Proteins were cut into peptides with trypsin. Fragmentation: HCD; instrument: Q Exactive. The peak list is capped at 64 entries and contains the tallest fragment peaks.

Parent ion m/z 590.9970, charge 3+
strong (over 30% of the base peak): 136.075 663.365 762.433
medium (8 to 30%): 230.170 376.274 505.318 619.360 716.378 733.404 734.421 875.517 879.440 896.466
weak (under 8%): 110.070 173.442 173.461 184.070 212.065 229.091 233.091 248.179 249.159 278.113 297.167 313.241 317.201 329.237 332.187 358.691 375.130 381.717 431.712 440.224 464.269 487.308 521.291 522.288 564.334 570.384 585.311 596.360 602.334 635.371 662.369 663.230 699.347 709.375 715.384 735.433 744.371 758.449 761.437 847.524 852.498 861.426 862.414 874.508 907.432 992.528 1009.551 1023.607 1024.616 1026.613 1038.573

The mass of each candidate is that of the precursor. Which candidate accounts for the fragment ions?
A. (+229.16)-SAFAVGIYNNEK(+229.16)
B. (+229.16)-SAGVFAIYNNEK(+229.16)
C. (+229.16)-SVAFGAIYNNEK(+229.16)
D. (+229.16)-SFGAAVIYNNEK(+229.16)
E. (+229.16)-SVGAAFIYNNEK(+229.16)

D, sequence (+229.16)-SFGAAVIYNNEK(+229.16). Matched b and y ion counts: 10 for A, 10 for B, 11 for C, 13 for D and 10 for E.

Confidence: 99%
What each peak is:
136.075  imm Y
229.091  internal NN
230.170  tag ion
278.113  internal YN
317.201  b1
358.691  y4-NH3 2+
376.274  y1
440.224  y5-NH3 2+
464.269  b2
487.308  y2-H2O
505.318  y2
521.291  b3
602.334  y3-NH3
619.360  y3
635.371  a5
663.365  b5
716.378  y4-NH3
733.404  y4
762.433  b6
847.524  a7
875.517  b7
879.440  y5-NH3
896.466  y5
992.528  y6-NH3
1009.551  y6
1038.573  b8